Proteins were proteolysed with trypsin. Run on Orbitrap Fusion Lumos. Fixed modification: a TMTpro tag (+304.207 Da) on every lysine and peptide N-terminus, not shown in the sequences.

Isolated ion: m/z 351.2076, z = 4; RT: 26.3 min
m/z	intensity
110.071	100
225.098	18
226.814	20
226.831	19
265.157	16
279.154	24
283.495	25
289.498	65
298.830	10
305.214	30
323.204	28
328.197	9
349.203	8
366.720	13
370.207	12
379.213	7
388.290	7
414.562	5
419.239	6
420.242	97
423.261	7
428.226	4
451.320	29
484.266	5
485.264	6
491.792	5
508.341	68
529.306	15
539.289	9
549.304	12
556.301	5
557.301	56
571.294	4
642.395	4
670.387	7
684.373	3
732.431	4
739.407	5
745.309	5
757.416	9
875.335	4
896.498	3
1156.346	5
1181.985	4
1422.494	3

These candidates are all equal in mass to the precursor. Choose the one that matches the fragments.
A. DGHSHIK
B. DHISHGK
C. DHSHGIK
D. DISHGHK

B, DHISHGK. b and y ion matches: 4 for A, 15 for B, 7 for C and 7 for D.

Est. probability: 0.99
Peaks accounted for: 451.320: y1+, 508.341: y2+, 323.204: y3++, 732.431: y4+, 366.720: y4++, 423.261: y5++, 491.792: y6++, 328.197: y6+++, 420.242: b1+, 557.301: b2+, 279.154: b2++, 670.387: b3+, 757.416: b4+, 379.213: b4++, 298.830: b5+++, 539.289: b2-H2O+, 739.407: b4-H2O+, 370.207: b4-H2O++, 529.306: a2+, 642.395: a3+, 225.098: int SH, 110.071: imm. H, 305.214: whole tag